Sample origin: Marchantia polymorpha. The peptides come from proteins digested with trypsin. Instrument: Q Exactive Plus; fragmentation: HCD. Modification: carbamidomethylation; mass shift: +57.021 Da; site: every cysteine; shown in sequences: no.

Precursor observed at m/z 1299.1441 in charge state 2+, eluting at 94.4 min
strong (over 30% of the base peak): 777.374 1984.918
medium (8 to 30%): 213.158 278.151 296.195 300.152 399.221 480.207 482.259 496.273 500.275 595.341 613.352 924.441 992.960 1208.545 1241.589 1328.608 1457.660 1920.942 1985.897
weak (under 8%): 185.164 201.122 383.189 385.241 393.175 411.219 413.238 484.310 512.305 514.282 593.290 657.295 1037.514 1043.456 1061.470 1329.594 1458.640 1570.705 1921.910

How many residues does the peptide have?
It has 24 residues.

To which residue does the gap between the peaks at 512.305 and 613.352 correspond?
The difference is 101.047, which corresponds to threonine (T), residue mass 101.048.

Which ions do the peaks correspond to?
777.374 = y7 | 1984.918 = y18 | 480.207 = y4 | 924.441 = y8 | 992.960 = y18^2 | 595.341 = b6-18 | 613.352 = b6 | 300.152 = internal LAD | 399.221 = b4 | 1328.608 = y12 | 213.158 = b2 | 278.151 = y2 | 1241.589 = y11 | 1457.660 = y13 | 484.310 = a5 | 413.238 = internal LADL | 512.305 = b5 | 185.164 = a2 | 1037.514 = y9 | 593.290 = y5 | 393.175 = y3 | 201.122 = internal SI

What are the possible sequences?
VLADLTPESTLESGM(ox)LFPSISDMK, probability 99%

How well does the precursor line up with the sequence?
Error +3.2 ppm vs. calculated m/z 1299.1399.

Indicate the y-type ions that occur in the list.
y2, y3, y4, y5, y7, y8, y9, y11, y12, y13 and y18.

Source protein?
Malic enzyme (Mp_7g17310, A0AAF6C0Q8), residues 433 to 456 (other genes whose proteins hold it: 1).